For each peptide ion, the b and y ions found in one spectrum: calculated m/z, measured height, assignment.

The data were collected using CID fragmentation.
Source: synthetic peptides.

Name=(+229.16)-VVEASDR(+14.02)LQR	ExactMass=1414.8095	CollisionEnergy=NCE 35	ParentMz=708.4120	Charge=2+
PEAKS
303.178:0.01 (y2)
329.239:0.12 (b1)
416.262:0.05 (y3)
428.307:0.07 (b2)
430.241:0.25 (y7^2+)
494.762:0.01 (y8^2+)
500.785:0.03 (b7^2+)
544.296:0.03 (y9^2+)
557.350:0.23 (b3)
586.378:0.67 (y4)
621.356:0.39 (b9^2+)
628.387:0.06 (b4)
701.405:0.03 (y5)
715.419:0.03 (b5)
830.446:1.00 (b6)
859.474:0.09 (y7)
988.517:0.01 (y8)
1000.562:0.03 (b7)
1087.585:0.03 (y9)
1113.646:0.02 (b8)
1241.705:0.16 (b9)

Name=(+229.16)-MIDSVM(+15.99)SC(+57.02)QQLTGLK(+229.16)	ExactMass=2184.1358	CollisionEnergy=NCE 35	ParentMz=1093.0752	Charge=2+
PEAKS
361.211:0.10 (b1)
376.276:0.30 (y1)
474.295:0.10 (b2)
546.381:0.30 (y3)
589.322:1.00 (b3)
647.429:0.30 (y4)
676.354:0.20 (b4)
760.513:0.20 (y5)
775.422:0.40 (b5)
888.572:0.10 (y6)
922.458:0.10 (b6)
1016.630:0.20 (y7)
1176.661:0.20 (y8)
1263.693:0.30 (y9)
1410.728:0.10 (y10)
1425.637:0.10 (b10)
1596.829:0.40 (y12)
1809.875:0.10 (b14)

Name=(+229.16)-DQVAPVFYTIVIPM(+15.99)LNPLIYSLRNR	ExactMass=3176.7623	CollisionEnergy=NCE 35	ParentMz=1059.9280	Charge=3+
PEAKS
473.256:0.33 (b2)
572.324:0.33 (b3)
643.361:1.00 (b4)
839.482:0.67 (b6)
986.551:0.67 (b7)
1268.211:0.67 (y21^2+)
1303.730:1.00 (y22^2+)
1353.264:0.33 (y23^2+)
1417.293:0.33 (y24^2+)
1462.814:0.33 (b11)
1575.898:0.67 (b12)

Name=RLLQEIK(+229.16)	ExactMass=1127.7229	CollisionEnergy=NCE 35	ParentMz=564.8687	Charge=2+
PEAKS
270.192:0.03 (b2)
376.276:0.53 (y1)
377.235:0.09 (b6^2+)
383.277:0.04 (b3)
486.818:0.79 (y6^2+)
489.360:0.44 (y2)
511.335:0.15 (b4)
618.402:0.16 (y3)
640.378:0.41 (b5)
746.461:0.14 (y4)
753.462:0.18 (b6)
859.545:0.14 (y5)
972.629:1.00 (y6)

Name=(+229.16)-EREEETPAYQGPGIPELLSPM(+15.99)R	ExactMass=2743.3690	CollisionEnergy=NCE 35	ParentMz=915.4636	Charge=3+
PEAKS
732.407:0.40 (y6)
808.891:0.03 (b12^2+)
861.450:0.07 (y7)
871.451:0.03 (y16^2+)
958.503:1.00 (y8)
1003.489:0.10 (b6)
1006.992:0.07 (b16^2+)
1063.534:0.10 (b17^2+)
1071.587:0.07 (y9)
1120.076:0.10 (b18^2+)
1128.608:0.03 (y10)
1171.579:0.10 (b8)
1225.661:0.17 (y11)
1282.682:0.17 (y12)
1285.636:0.07 (b21^2+)
1334.643:0.10 (b9)
1462.701:0.13 (b10)
1519.723:0.10 (b11)
1673.797:0.03 (b13)
1786.881:0.07 (b14)

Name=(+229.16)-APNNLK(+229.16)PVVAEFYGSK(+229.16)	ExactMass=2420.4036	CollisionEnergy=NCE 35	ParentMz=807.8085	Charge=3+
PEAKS
301.207:0.13 (b1)
376.276:0.05 (y1)
398.260:0.01 (b2)
463.308:0.05 (y2)
512.303:0.01 (b3)
520.329:0.24 (y3)
548.848:0.62 (b6^2+)
597.374:0.02 (b7^2+)
626.346:0.06 (b4)
646.908:0.29 (b8^2+)
663.369:0.01 (y10^2+)
683.393:0.30 (y4)
696.442:0.51 (b9^2+)
731.961:0.34 (b10^2+)
739.430:0.08 (b5)
796.482:0.42 (b11^2+)
830.461:0.29 (y5)
841.998:0.14 (y11^2+)
870.016:0.39 (b12^2+)
898.540:0.02 (y12^2+)
951.548:0.25 (b13^2+)
955.561:0.04 (y13^2+)
959.504:0.17 (y6)
980.059:0.10 (b14^2+)
1012.583:0.02 (y14^2+)
1023.575:0.05 (b15^2+)
1030.541:0.30 (y7)
1061.109:1.00 (y15^2+)
1096.688:0.28 (b6)
1129.609:0.14 (y8)
1228.677:0.02 (y9)
1292.809:0.02 (b8)
1325.730:0.37 (y10)
1391.877:0.01 (b9)

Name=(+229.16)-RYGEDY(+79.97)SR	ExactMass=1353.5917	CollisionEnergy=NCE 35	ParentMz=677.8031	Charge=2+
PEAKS
262.151:0.02 (y2)
368.203:0.01 (b4^2+)
386.271:0.13 (b1)
425.716:0.11 (b5^2+)
505.181:0.85 (y3)
547.231:0.04 (b6^2+)
549.335:0.22 (b2)
590.747:0.12 (b7^2+)
606.356:0.10 (b3)
620.208:0.77 (y4)
735.399:0.25 (b4)
806.272:0.11 (y6)
850.426:1.00 (b5)
969.335:0.19 (y7)
1093.455:0.03 (b6)
1180.487:0.06 (b7)

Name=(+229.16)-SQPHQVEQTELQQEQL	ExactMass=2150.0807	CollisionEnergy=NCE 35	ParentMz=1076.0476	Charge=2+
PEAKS
317.202:0.01 (b1)
445.261:0.15 (b2)
517.262:0.04 (y4)
582.304:0.07 (b8^2+)
632.828:0.02 (b9^2+)
645.320:0.04 (y5)
679.372:0.20 (b4)
697.349:0.25 (b10^2+)
753.891:0.23 (b11^2+)
758.404:0.05 (y6)
807.431:0.33 (b5)
817.920:0.44 (b12^2+)
881.950:0.52 (b13^2+)
887.447:0.01 (y7)
906.500:0.43 (b6)
946.471:0.92 (b14^2+)
988.495:0.05 (y8)
1010.500:1.00 (b15^2+)
1035.542:0.31 (b7)
1116.553:0.03 (y9)
1163.601:0.27 (b8)
1245.596:0.05 (y10)
1264.648:0.12 (b9)
1344.664:0.02 (y11)
1393.691:0.34 (b10)
1472.723:0.02 (y12)
1506.775:0.37 (b11)
1634.834:0.25 (b12)
1706.834:0.08 (y14)
1762.892:0.03 (b13)
1891.935:0.02 (b14)

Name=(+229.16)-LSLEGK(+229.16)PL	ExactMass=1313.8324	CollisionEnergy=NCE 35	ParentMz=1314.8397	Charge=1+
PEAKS
430.286:0.01 (b2)
543.370:0.02 (b3)
643.434:0.08 (y4)
672.413:0.07 (b4)
729.434:0.03 (b5)
772.477:0.02 (y5)
885.561:0.02 (y6)
972.593:0.08 (y7)
1086.692:1.00 (b6)
1183.745:0.03 (b7)

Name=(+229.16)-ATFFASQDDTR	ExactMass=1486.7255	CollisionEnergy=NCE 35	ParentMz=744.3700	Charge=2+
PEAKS
276.167:0.59 (y2)
301.207:0.11 (b1)
391.194:0.09 (y3)
402.255:0.08 (b2)
506.221:0.02 (y4)
549.323:0.12 (b3)
634.279:0.02 (y5)
696.392:0.20 (b4)
721.311:0.11 (y6)
767.429:0.13 (b5)
792.348:0.09 (y7)
854.461:0.07 (b6)
939.417:0.10 (y8)
982.520:0.08 (b7)
1086.485:0.07 (y9)
1097.547:0.25 (b8)
1187.533:0.12 (y10)
1212.573:1.00 (b9)
1313.621:0.05 (b10)

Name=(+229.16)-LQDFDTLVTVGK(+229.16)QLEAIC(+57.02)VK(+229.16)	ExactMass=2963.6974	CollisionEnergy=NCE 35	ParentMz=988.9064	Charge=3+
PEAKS
343.254:0.12 (b1)
376.276:0.30 (y1)
471.313:0.13 (b2)
474.773:0.02 (y6^2+)
475.344:0.07 (y2)
531.315:0.03 (y7^2+)
586.340:0.72 (b3)
595.344:0.02 (y8^2+)
635.375:0.49 (y3)
733.408:0.08 (b4)
748.459:0.23 (y4)
773.973:0.13 (y9^2+)
802.484:0.41 (y10^2+)
819.496:0.51 (y5)
848.435:0.72 (b5)
852.018:0.08 (y11^2+)
888.519:0.47 (b12^2+)
902.542:0.41 (y12^2+)
948.539:0.41 (y6)
949.483:0.34 (b6)
952.076:0.41 (y13^2+)
952.548:0.96 (b13^2+)
1009.090:0.29 (b14^2+)
1059.142:0.91 (y15^2+)
1061.623:0.20 (y7)
1062.567:0.29 (b7)
1073.612:0.78 (b15^2+)
1109.130:0.36 (b16^2+)
1116.656:0.20 (y16^2+)
1161.635:0.30 (b8)
1165.672:0.65 (b17^2+)
1189.681:1.00 (y8)
1245.688:0.27 (b18^2+)
1247.703:0.21 (y18^2+)
1262.683:0.12 (b9)
1295.222:0.29 (b19^2+)
1311.733:0.31 (y19^2+)
1361.751:0.16 (b10)
1418.773:0.16 (b11)
1546.939:0.04 (y9)
1603.961:0.22 (y10)
1703.029:0.04 (y11)
1776.031:0.01 (b12)
1804.077:0.07 (y12)
1903.145:0.01 (y13)
1904.089:0.02 (b13)

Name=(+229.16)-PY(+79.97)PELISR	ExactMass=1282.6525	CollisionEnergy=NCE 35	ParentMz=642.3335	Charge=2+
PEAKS
244.663:0.13 (y4^2+)
262.151:0.29 (y2)
357.711:0.07 (y6^2+)
375.235:0.42 (y3)
488.319:0.96 (y4)
570.253:0.38 (b2)
617.362:0.09 (y5)
667.305:0.03 (b3)
714.414:0.32 (y6)
796.348:1.00 (b4)
909.432:0.87 (b5)
957.444:0.07 (y7)
1022.516:0.80 (b6)
1109.548:0.19 (b7)

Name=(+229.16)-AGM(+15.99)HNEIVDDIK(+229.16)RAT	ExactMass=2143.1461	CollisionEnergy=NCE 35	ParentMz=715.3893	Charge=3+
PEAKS
409.276:1.00 (y5^2+)
466.790:1.00 (y6^2+)
524.303:0.20 (y7^2+)
630.380:0.40 (y9^2+)
1212.588:0.20 (b9)

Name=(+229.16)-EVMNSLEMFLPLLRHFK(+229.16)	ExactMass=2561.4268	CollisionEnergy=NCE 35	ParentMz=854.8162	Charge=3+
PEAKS
330.705:0.02 (y3^2+)
359.213:0.30 (b1)
376.276:0.37 (y1)
408.756:0.02 (y4^2+)
458.281:0.28 (b2)
465.298:0.03 (y5^2+)
521.840:0.02 (y6^2+)
523.344:0.39 (y2)
570.366:0.52 (y7^2+)
589.322:0.26 (b3)
626.908:0.15 (y8^2+)
660.403:0.44 (y3)
700.442:0.18 (y9^2+)
703.365:0.24 (b4)
765.963:0.54 (y10^2+)
790.397:0.43 (b5)
816.504:0.16 (y4)
830.484:0.40 (y11^2+)
887.026:0.12 (y12^2+)
903.481:0.17 (b6)
929.588:0.06 (y5)
930.542:0.18 (y13^2+)
952.023:0.20 (b14^2+)
987.563:0.23 (y14^2+)
1020.552:0.22 (b15^2+)
1032.523:0.56 (b7)
1042.672:0.06 (y6)
1053.084:0.65 (y15^2+)
1094.086:0.40 (b16^2+)
1102.618:0.79 (y16^2+)
1139.725:1.00 (y7)
1163.564:0.24 (b8)
1252.809:0.14 (y8)
1310.632:0.23 (b9)
1399.878:0.10 (y9)
1423.716:0.22 (b10)
1530.918:0.05 (y10)
1633.853:0.02 (b12)
1659.961:0.03 (y11)
1746.937:0.02 (b13)